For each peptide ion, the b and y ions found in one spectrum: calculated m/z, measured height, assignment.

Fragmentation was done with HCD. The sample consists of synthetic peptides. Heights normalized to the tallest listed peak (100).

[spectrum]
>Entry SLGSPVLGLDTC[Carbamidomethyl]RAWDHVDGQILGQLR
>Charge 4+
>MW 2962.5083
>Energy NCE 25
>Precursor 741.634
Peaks
175.119 2 y1
201.123 37 b2
258.145 12 b3
345.177 18 b4
473.283 3 y4
586.367 3 y5
618.346 5 y11(2+)
675.674 2 y17(3+)
770.718 12 y20(3+)
808.413 12 y21(3+)
841.436 5 y22(3+)
873.787 83 y23(3+)
884.531 3 y8
902.798 8 y24(3+)
921.805 100 y25(3+)
1013.008 2 y17(2+)
1070.521 2 y18(2+)
1155.574 5 y20(2+)
1212.116 3 y21(2+)

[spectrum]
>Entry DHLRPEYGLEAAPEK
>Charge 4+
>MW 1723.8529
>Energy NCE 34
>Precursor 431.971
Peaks
147.113 64 y1
187.108 28 y3(2+)
207.115 5 b5(3+)
222.626 3 y4(2+)
253.093 25 b2
258.145 24 y5(2+)
276.155 21 y2
361.186 1 b9(3+)
366.177 13 b3
373.208 100 y3
374.690 10 b6(2+)
444.245 19 y4
456.222 11 b7(2+)
484.733 84 b8(2+)
515.282 18 y5
522.278 15 b4
541.275 28 b9(2+)
605.796 27 b10(2+)
619.331 4 b5
641.315 3 b11(2+)
644.325 4 y6
680.349 2 y12(2+)
748.374 8 b6
968.458 31 b8
1081.542 6 b9
1210.585 2 b10

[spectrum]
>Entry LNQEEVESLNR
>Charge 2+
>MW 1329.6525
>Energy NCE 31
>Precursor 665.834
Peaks
175.119 22 y1
228.134 34 b2
289.162 16 y2
356.193 20 b3
402.246 13 y3
485.235 9 b4
489.278 55 y4
552.270 8 y9(2+)
614.278 3 b5
618.321 96 y5
717.389 82 y6
846.432 89 y7
975.474 100 y8
1103.533 48 y9
1217.576 12 y10

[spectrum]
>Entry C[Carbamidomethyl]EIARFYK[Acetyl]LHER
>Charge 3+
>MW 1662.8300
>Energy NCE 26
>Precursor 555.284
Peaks
175.119 6 y1
221.114 2 y3(2+)
290.081 22 b2
304.162 1 y2
389.189 1 b6(2+)
403.165 2 b3
441.220 13 y3
444.240 2 y6(2+)
554.305 13 y4
555.774 32 b8(2+)
595.825 5 y8(2+)
631.344 48 y9(2+)
680.845 2 b10(2+)
687.886 100 y10(2+)
724.410 8 y5
745.366 4 b11(2+)
752.407 22 y11(2+)
887.473 2 y6
940.435 5 b7
1110.540 2 b8

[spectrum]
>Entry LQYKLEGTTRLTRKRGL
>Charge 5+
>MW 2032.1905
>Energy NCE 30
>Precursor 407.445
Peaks
132.102 11 y1
242.150 8 b2
420.262 28 y11(3+)
422.280 2 y7(2+)
463.276 64 y12(3+)
473.319 2 y4
500.970 100 y13(3+)
533.308 2 b4
543.669 54 y14(3+)
598.023 10 y15(3+)
629.889 5 y11(2+)
694.410 3 y12(2+)
750.952 3 y13(2+)

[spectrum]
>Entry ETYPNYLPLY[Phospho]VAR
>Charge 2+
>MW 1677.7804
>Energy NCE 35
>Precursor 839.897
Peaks
175.119 9 y1
231.098 4 b2
246.156 2 y2
345.224 4 y3
399.699 5 y6(2+)
588.254 2 y4
643.321 1 y10(2+)
701.338 2 y5
798.391 100 y6
911.475 23 y7
1074.538 13 y8
1188.581 8 y9
1285.634 16 y10

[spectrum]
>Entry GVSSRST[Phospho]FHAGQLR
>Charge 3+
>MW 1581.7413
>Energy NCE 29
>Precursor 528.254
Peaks
157.097 13 b2
175.119 8 y1
244.129 1 b3
288.203 1 y2
341.193 34 y6(2+)
414.727 18 y7(2+)
416.262 3 y3
473.283 55 y4
487.262 4 b5
520.221 13 b9(2+)
544.320 100 y5
555.740 4 b10(2+)
574.294 2 b6
626.801 2 y10(2+)
670.317 9 y11(2+)
681.379 12 y6
704.822 6 b13(2+)
713.833 72 y12(2+)
755.308 3 b7
828.448 4 y7
902.377 3 b8

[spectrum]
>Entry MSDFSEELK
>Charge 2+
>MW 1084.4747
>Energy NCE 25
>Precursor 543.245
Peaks
147.113 8 y1
219.080 37 b2
260.197 8 y2
334.107 15 b3
389.239 3 y3
477.724 2 y8(2+)
481.175 3 b4
518.282 6 y4
605.314 26 y5
752.383 25 y6
826.292 1 b7
867.409 74 y7
954.441 100 y8

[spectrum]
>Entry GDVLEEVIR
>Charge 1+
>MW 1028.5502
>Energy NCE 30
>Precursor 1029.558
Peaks
175.119 33 y1
272.124 10 b3
288.203 7 y2
385.208 6 b4
387.271 16 y3
514.251 11 b5
516.314 24 y4
643.293 19 b6
742.362 10 b7
857.509 100 y7